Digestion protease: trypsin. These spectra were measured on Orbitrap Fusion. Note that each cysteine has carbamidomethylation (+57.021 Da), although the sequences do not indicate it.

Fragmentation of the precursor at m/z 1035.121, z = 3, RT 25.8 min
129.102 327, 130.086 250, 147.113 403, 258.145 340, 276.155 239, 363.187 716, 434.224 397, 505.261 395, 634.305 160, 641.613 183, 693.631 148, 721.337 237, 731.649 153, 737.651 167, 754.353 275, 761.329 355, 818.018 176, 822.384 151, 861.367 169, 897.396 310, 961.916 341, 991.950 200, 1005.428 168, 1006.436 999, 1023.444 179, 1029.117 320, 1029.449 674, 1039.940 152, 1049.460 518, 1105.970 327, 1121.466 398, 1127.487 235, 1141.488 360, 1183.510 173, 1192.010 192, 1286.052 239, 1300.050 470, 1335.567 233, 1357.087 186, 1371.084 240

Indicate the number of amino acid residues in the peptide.
Length: 29 residues.

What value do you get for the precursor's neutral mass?
3102.341 Da, where the mass equals 3 times (m/z − 1.00728).

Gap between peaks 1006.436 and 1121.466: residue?
The difference is 115.030, which corresponds to aspartate (D), residue mass 115.027.

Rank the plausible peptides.
RGTFYEHDDRTAASGEESSNATSEAASEK
Certainty: secure

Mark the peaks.
1006.436,b8
363.187,y3
1029.449,parent-NH3^3+
1049.460,y21^2+
1300.050,b24^2+
147.113,y1
1121.466,b9
434.224,y4
505.261,y5
1141.488,b21^2+
961.916,b17^2+
258.145,y2-H2O
1105.970,b20^2+
129.102,y1-H2O
1029.117,parent-H2O^3+
897.396,b16^2+
754.353,b6
130.086,y1-NH3
1371.084,b26^2+
276.155,y2
721.337,y7
1335.567,b25^2+
991.950,y20^2+
1192.010,b22^2+
1005.428,b18^2+
634.305,y6
1039.940,b19-H2O^2+
822.384,y8

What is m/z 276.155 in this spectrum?
The peak at m/z 276.155 belongs to y2, i.e. the last 2 residues (EK), charge 1+.

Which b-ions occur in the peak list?
b6, b8, b9, b16, b17, b18, b20, b21, b22, b24, b25 and b26.